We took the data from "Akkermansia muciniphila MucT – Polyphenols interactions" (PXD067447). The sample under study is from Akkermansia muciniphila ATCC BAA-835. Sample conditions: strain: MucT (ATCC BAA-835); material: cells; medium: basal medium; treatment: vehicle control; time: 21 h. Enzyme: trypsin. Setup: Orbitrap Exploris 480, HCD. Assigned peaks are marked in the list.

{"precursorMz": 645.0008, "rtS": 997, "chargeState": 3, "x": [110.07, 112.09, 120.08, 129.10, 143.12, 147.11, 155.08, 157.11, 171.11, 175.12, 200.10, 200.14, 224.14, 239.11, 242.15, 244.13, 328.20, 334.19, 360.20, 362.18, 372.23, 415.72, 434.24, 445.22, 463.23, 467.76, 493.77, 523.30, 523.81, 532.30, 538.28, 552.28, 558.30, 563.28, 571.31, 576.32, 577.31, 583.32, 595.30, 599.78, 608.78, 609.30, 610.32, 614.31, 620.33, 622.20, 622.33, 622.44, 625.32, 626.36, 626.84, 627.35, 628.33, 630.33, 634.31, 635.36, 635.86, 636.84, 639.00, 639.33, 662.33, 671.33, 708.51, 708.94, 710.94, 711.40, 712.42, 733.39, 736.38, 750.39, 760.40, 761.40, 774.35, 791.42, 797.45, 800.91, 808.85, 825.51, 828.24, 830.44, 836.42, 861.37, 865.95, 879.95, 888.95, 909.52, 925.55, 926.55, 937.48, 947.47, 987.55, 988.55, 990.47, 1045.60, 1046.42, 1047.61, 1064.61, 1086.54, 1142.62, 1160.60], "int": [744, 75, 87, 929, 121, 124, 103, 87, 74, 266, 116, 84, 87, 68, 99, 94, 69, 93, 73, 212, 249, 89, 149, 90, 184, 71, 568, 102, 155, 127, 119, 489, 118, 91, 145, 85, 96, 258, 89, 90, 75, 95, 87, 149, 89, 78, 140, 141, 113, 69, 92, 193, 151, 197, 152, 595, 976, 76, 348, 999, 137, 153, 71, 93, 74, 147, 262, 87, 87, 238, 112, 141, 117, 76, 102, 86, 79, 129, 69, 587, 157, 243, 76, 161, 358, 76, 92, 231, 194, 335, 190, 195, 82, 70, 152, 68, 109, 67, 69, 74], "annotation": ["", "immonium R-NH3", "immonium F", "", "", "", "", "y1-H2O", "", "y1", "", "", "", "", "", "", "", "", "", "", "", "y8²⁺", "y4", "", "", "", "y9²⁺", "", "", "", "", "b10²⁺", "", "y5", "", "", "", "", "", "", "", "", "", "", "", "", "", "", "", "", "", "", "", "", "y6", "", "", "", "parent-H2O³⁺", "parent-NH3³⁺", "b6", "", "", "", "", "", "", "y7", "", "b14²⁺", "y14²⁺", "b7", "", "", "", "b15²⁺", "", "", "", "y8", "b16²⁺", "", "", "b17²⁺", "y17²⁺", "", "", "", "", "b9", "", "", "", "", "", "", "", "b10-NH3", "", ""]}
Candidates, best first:
  RGAEFTVADRPVAETASR (0.99)
Mods: none; Calculated monoisotopic mass: 1931.9813 Da; Share of listed intensity explained: 33%; Bonds covered: 13 of 17; Taxon: Akkermansia muciniphila; Observed mass: 1931.981 Da